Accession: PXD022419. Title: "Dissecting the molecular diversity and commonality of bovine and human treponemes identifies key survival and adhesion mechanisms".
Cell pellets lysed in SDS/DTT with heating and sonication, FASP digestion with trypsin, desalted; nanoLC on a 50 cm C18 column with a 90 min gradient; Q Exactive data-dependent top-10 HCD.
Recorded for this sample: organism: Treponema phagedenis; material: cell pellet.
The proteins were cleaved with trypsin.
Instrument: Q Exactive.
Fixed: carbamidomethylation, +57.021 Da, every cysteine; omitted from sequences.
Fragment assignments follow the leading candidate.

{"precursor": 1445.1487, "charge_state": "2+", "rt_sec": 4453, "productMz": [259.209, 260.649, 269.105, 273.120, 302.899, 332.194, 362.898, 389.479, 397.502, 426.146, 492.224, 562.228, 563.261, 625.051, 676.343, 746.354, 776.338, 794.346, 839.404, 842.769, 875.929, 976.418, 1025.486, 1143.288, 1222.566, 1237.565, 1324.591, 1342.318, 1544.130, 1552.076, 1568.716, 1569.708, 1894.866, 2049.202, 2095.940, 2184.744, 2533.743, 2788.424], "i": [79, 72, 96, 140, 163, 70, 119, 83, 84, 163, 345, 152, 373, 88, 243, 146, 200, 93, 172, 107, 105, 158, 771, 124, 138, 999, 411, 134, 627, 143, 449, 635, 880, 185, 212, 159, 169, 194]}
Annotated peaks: internal GSQ at 273.120; y_3 at 332.194; y_4 at 492.224; internal PDWY at 562.228; y_5 at 563.261; y_6 at 676.343; internal PDWYLA at 746.354; b_8-18 at 776.338; b_8 at 794.346; y_7 at 839.404; b_10-18 at 976.418; y_8 at 1025.486; y_10 at 1237.565; y_11 at 1324.591; y_13 at 1568.716; y_13+i at 1569.708; y_18 at 2095.940
Candidates:
1. GMGSQFSVAEPETPFSPDWYLACANK (90%)
Modified residues: only the fixed ones | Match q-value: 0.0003 | Source protein: Pyridoxal-phosphate dependent enzyme (FUT82_16045, A0AAE6IVY3) | Observed mass: 2888.283 Da | Order not shown by the fragments: G1-V8, A9-T13, P14-F15, P17-D18, A24-K26